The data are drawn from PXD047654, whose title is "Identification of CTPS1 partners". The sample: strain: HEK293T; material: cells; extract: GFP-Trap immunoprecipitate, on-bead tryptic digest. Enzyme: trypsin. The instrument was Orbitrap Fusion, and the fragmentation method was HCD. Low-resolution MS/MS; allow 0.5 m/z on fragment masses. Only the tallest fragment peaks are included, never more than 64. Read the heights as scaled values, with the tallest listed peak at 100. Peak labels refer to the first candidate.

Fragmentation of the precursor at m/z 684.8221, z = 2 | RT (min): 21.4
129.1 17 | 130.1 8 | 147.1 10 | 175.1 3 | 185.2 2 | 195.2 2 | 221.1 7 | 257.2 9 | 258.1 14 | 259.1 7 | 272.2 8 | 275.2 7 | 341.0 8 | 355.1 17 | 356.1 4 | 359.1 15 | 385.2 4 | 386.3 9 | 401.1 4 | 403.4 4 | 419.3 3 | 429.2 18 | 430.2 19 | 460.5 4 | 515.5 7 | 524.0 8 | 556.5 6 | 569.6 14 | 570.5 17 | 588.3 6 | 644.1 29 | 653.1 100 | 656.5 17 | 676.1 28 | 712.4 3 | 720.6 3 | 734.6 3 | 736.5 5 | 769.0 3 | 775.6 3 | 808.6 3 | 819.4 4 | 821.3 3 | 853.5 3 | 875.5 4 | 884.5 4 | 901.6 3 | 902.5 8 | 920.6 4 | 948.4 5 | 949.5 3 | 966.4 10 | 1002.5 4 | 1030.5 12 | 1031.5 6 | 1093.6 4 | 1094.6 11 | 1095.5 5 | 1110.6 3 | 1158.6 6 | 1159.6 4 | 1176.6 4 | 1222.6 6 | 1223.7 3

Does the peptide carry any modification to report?
Yes, the peptide has oxidation on M4.

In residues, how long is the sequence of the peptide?
10 residues long.

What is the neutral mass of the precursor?
1367.630 Da, i.e. (m/z − 1.00728) × 2.

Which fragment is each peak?
147.1,y1 +K
275.2,y2 +Q
403.4,y3 +Q
736.5,y5 +WF
1110.6,y8 +AM[+15.9949]R
819.4,b6
966.4,b7 +F
1094.6,b8 +Q
129.1,y1-H2O
257.2,y2-H2O
258.1,y2-NH3
385.2,y3-H2O
386.3,y3-NH3
875.5,y6-NH3
1093.6,y8-NH3
948.4,b7-H2O
676.1,parent-H2O++
1095.5,b8 isotope

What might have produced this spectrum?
{"EEAM[+15.9949]RWFQQK": "99%"}

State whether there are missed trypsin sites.
Yes, 1: after R5.

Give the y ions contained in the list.
y1, y2, y3, y5 and y8.

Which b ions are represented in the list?
b6, b7 and b8.